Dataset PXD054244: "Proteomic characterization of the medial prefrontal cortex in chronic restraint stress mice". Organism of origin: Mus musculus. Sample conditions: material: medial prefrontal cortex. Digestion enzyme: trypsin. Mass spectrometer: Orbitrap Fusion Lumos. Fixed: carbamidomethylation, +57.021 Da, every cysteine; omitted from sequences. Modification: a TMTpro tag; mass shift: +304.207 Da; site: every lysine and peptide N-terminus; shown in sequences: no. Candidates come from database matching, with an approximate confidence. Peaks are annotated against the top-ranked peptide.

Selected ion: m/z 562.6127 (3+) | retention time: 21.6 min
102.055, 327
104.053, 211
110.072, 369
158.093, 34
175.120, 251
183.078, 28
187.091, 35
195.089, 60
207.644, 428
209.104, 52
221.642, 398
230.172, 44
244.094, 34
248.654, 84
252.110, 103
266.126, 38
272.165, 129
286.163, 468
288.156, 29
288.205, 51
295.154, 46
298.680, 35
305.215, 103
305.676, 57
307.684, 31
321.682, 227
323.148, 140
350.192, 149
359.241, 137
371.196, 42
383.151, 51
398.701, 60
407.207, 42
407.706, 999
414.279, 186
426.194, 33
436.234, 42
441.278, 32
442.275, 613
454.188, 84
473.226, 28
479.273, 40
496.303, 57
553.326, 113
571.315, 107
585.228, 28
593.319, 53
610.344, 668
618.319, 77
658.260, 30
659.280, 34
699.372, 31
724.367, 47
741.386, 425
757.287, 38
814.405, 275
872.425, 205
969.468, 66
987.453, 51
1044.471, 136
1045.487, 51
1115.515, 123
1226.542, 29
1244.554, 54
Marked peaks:
175.12	y1
288.21	y2
359.24	y3
496.30	y4
248.65	y4^2
553.33	y5
610.34	y6
305.68	y6^2
741.39	y7
371.20	y7^2
872.43	y8
987.45	y9
1044.47	y10
1115.52	y11
1244.55	y12
442.28	b1
221.64	b1^2
571.32	b2
286.16	b2^2
321.68	b3^2
699.37	b4
350.19	b4^2
814.41	b5
407.71	b5^2
473.23	b6^2
158.09	y1-NH3
479.27	y4-NH3
593.32	y6-NH3
1226.54	y12-H2O
398.70	b5-H2O^2
414.28	a1
195.09	int GH
209.10	int HA
244.09	int AGD
252.11	int GGH
266.13	int GHA
323.15	int GGHA
383.15	int MGGH
102.06	immonium E
104.05	immonium M
110.07	immonium H
305.22	whole tag
Candidate: HEAGDMMGGHAIR
Estimated confidence: 99%
Molecular formula: C63[13C]7H113N21[15N]2O21S2
Share of listed intensity explained: 84%
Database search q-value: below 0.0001
Organism: Mus musculus
Order not shown by the fragments: none